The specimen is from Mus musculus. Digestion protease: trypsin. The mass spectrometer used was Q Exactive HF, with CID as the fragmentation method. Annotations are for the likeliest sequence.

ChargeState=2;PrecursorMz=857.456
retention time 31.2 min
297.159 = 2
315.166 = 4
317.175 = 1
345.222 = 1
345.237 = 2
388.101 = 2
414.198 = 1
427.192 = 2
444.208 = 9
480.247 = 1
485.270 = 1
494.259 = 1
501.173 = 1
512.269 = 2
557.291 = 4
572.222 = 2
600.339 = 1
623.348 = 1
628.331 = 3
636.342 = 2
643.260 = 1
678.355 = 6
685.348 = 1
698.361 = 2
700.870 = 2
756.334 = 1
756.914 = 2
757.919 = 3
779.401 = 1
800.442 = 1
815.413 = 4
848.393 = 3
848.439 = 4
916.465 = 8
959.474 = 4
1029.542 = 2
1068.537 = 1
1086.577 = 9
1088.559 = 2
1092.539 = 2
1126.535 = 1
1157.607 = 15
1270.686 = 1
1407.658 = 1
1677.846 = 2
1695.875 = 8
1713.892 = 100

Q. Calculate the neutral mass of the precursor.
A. 1712.897 Da, found by subtracting 1.00728 from the m/z and multiplying the difference by 2.

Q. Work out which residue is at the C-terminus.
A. It is arginine (R).

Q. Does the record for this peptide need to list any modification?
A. No modification to report.

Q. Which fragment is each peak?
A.
1713.892,p
1157.607,y11
444.208,b4
1086.577,y10
916.465,y8
678.355,y6
557.291,b5
815.413,y7
315.166,b3
848.439,p-H2O^2+
628.331,b6
297.159,b3-H2O
1029.542,y9
756.914,y14^2+
345.222,y3
1270.686,y12
685.348,b7

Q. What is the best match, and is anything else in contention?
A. NSIEIAGLTHGFEGLR (0.99)

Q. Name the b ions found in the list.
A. b3, b4, b5, b6 and b7.

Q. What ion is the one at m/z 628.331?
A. At m/z 628.331: b6, corresponding to the first 6 residues (NSIEIA), charge 1+.

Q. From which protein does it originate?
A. Tyrosine-protein phosphatase non-receptor type 21 (Ptpn21, Q62136), residues 636 to 651.

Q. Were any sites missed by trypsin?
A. No missed cleavages.